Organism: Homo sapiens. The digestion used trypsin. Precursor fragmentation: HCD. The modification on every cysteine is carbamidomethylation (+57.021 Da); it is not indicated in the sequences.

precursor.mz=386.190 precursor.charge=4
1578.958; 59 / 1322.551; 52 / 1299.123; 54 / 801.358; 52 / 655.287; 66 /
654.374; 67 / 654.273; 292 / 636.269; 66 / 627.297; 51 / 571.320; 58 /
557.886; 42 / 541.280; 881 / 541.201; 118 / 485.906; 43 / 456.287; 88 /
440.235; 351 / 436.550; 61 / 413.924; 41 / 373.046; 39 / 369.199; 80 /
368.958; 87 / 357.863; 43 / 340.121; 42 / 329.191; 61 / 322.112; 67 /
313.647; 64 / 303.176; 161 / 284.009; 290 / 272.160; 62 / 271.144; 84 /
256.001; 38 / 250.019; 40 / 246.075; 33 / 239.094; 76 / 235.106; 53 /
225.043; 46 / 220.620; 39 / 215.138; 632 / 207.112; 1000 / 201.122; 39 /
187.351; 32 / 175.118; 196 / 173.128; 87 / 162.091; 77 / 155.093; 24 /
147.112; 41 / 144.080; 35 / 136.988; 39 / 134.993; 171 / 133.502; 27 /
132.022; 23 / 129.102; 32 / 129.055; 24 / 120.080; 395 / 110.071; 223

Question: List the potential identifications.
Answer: SFSDHSNLITHQR [0.99]

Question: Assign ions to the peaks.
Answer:
immonium H 110.071
immonium F 120.080
y1 175.118
a2 207.112
int. IT 215.138
y3 2+ 220.620
b2 235.106
y4 2+ 271.144
y2 303.176
int. SDH-H2O 322.112
int. SDH 340.121
y9 3+ 369.199
y11 3+ 436.550
y3 440.235
y4 541.280

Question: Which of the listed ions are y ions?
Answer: y1, y2, y3, y4, y9 and y11.

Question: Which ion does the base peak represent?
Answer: The signal at m/z 207.112 is annotated a2: the first 2 residues (SF), charge 1+, minus CO.

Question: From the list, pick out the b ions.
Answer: b2.